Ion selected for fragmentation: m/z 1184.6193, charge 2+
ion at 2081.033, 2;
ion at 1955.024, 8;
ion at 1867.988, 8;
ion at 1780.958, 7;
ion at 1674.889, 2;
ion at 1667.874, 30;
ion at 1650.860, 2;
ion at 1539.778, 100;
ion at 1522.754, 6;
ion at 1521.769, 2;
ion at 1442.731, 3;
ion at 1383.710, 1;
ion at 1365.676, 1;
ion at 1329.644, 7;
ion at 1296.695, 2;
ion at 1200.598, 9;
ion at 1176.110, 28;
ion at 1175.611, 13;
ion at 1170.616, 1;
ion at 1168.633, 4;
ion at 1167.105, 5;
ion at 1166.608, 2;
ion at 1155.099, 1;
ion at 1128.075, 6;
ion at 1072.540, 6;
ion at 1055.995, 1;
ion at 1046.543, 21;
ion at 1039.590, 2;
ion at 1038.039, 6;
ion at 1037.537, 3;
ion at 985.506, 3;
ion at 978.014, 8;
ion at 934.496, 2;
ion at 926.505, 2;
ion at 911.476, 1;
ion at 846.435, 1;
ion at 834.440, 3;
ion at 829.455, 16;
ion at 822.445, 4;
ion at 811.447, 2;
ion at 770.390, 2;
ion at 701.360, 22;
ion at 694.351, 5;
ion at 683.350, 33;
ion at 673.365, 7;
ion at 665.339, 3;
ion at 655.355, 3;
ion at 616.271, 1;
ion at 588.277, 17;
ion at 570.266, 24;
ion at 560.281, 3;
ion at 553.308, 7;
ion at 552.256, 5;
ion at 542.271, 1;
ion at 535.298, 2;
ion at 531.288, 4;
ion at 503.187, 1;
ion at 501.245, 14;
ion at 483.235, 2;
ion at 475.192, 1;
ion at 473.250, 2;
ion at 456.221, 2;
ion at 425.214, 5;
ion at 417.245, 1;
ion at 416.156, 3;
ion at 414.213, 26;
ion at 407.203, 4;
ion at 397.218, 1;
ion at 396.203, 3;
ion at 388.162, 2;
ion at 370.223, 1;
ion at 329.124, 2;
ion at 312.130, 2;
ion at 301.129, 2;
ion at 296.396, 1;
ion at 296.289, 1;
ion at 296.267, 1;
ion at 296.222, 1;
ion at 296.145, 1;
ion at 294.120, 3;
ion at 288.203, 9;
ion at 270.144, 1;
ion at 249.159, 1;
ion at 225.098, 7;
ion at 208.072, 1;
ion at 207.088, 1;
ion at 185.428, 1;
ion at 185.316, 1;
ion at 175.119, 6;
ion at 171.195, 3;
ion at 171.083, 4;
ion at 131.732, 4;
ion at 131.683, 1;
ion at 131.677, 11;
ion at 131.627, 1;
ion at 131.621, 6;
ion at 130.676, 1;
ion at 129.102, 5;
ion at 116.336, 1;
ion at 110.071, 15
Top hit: IYHSSIKPLEQSYKYNELR
P(correct): 99%
Modified residues: none
Molecular formula: C108H166N28O32
Precursor mass error: +0.7 ppm
Explained intensity: 84%
Backbone bonds with an ion: 18 of 18
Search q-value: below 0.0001
Protein match: Sarcalumenin (SRL, Q86TD4)
Residues: 63-81
Observed mass: 2367.224 Da
Order not fixed by the main ion series: none
Ions assigned:
110.071	immonium H
175.119	y1
207.088	HS-H2O internal
225.098	HS internal
249.159	a2
288.203	y2
294.120	HSS-H2O internal
301.129	YH internal
312.130	HSS internal
388.162	YHS internal
396.203	b3-H2O
414.213	b3
417.245	y3
425.214	HSSI internal
473.250	a4
475.192	YHSS internal
483.235	b4-H2O
501.245	b4
531.288	y4
560.281	a5
570.266	b5-H2O
588.277	b5
673.365	a6
683.350	b6-H2O
694.351	y5
701.360	b6
770.390	y12(2+)
811.447	b7-H2O
822.445	y6
829.455	b7
834.440	y13(2+)
926.505	b8
934.496	y15(2+)
978.014	y16(2+)
985.506	y7
1037.537	y17-H2O(2+)
1038.039	y17-NH3(2+)
1039.590	b9
1046.543	y17(2+)
1072.540	y8
1128.075	y18(2+)
1168.633	b10
1175.611	prec-H2O(2+)
1176.110	prec-NH3(2+)
1200.598	y9
1296.695	b11
1329.644	y10
1442.731	y11
1521.769	y12-H2O
1522.754	y12-NH3
1539.778	y12
1650.860	y13-NH3
1667.874	y13
1674.889	b14
1780.958	y14
1867.988	y15
1955.024	y16
2081.033	b17

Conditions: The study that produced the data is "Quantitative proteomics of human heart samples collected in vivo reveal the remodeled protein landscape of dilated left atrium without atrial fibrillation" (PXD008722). Sample organism: Homo sapiens. Digested with trypsin. Precursors were fragmented using HCD; instrument: Q Exactive.